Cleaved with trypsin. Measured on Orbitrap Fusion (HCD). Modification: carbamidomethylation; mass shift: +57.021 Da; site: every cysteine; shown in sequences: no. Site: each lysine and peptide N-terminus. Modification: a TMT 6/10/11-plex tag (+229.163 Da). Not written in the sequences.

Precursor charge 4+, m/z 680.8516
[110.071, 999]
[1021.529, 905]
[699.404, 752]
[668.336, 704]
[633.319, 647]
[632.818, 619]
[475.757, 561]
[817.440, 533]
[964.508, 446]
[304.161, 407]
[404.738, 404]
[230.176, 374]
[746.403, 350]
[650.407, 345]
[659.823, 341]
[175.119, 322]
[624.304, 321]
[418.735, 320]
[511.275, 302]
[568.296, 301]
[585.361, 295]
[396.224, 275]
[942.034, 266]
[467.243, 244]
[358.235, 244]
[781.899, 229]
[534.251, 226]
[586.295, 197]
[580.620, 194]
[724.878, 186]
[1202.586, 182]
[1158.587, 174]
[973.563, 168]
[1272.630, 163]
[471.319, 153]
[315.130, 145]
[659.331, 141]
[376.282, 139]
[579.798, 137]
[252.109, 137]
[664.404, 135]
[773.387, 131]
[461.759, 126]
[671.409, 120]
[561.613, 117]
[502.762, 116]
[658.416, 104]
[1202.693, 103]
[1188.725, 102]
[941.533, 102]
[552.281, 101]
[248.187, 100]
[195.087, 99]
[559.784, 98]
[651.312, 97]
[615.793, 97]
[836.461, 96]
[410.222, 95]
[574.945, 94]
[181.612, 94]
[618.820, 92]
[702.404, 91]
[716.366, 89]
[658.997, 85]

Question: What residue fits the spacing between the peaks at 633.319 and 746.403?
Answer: A residue mass of 113.084, that of leucine or isoleucine (L/I), matches the observed gap of 113.084.

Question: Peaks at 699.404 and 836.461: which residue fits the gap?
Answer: The gap is 137.057, which matches histidine (H), residue mass 137.059.

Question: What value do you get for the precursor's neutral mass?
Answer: 2719.377 Da, i.e. (m/z − 1.00728) × 4.

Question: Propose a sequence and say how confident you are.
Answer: QINNHNANEAINHGFALVTEER (99%)

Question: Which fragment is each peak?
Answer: H immonium = 110.071 | y(1) = 175.119 | int HG = 195.087 | int NH = 252.109 | y(2) = 304.161 | int ANE = 315.130 | b(1) = 358.235 | b(5)-NH3²⁺ = 410.222 | b(5)²⁺ = 418.735 | b(6)-NH3²⁺ = 467.243 | b(2) = 471.319 | b(6)²⁺ = 475.757 | b(7)-NH3²⁺ = 502.762 | b(7)²⁺ = 511.275 | y(4) = 534.251 | b(8)-NH3²⁺ = 559.784 | b(8)²⁺ = 568.296 | y(10)²⁺ = 579.798 | b(3) = 585.361 | b(14)³⁺ = 586.295 | b(9)-NH3²⁺ = 624.304 | b(9)²⁺ = 632.818 | y(5) = 633.319 | b(16)³⁺ = 658.997 | b(10)-H2O²⁺ = 659.331 | b(10)-NH3²⁺ = 659.823 | b(10)²⁺ = 668.336 | a(4) = 671.409 | b(4) = 699.404 | b(11)-NH3²⁺ = 716.366 | b(11)²⁺ = 724.878 | y(6) = 746.403 | b(12)-NH3²⁺ = 773.387 | b(12)²⁺ = 781.899 | y(7) = 817.440 | b(5) = 836.461 | y(8) = 964.508 | b(7) = 1021.529 | y(10) = 1158.587 | y(11) = 1272.630

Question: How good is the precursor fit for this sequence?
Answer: The calculated m/z is 680.8480, so the error is +5.3 ppm.

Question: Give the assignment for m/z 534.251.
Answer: m/z 534.251 is due to y(4), that is, the last 4 residues (TEER), charge 1+.